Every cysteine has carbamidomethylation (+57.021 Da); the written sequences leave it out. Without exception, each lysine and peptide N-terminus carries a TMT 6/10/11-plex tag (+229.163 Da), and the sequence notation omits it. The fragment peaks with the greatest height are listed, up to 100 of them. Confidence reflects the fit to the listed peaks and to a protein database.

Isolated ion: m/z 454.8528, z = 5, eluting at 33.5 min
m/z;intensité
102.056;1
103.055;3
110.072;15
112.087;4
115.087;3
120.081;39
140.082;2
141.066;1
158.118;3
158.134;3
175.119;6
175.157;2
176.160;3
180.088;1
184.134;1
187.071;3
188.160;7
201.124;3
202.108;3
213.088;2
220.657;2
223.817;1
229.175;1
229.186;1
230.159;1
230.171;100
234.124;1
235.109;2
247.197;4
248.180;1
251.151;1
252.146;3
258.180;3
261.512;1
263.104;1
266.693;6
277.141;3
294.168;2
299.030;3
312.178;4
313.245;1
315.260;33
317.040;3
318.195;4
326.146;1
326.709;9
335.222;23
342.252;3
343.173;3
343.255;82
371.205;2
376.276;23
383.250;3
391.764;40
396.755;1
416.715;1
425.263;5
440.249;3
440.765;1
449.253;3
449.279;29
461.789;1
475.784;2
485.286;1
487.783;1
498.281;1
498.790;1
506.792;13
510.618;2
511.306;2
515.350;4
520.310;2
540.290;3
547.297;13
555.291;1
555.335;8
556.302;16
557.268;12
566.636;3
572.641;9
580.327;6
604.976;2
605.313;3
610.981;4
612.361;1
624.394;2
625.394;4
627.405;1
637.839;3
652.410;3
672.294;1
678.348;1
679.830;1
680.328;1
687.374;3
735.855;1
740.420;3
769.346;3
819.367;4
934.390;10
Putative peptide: IPDGERVDFDDIHRK
Confidence in the match: secure
Also possible: none in contention
PTMs: only the fixed ones
Molecular formula: C94[13C]8H162N26[15N]2O30
Monoisotopic mass: 2269.2221 Da
Mass error: +2.4 ppm
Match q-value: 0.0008
Organism: Mus musculus
Precursor neutral mass: 2269.228 Da
Stretches of unproven order: none
Identified fragments:
376.276: y1+
266.693: y2++
335.222: y3++
223.817: y3+++
391.764: y4++
261.512: y4+++
449.279: y5++
506.792: y6++
580.327: y7++
637.839: y8++
687.374: y9++
510.618: y10+++
572.641: y12+++
610.981: y13+++
343.255: b1+
555.335: b3+
612.361: b4+
449.253: b6++
498.790: b7++
556.302: b8++
515.350: y2-NH3+
258.180: y2-NH3++
652.410: y3-NH3+
326.709: y3-NH3++
383.250: y4-NH3++
440.765: y5-NH3++
498.281: y6-NH3++
440.249: b6-H2O++
547.297: b8-H2O++
678.348: b10-H2O++
735.855: b11-H2O++
315.260: a1+
187.071: GE internal
213.088: PD internal
235.109: DF-CO internal
251.151: IH internal
263.104: DF internal
294.168: HR internal
343.173: GER internal
371.205: RVD internal
102.056: imm. E
110.072: imm. H
112.087: imm. R-NH3
120.081: imm. F
230.171: cleaved tag

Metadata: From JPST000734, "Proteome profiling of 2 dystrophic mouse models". The sample originates from Mus musculus. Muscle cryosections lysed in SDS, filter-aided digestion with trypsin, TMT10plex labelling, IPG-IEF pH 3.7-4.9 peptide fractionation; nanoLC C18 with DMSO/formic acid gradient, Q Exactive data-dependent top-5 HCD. Proteolysis: trypsin. The peptide ions were fragmented by HCD; the mass spectrometer was Q Exactive.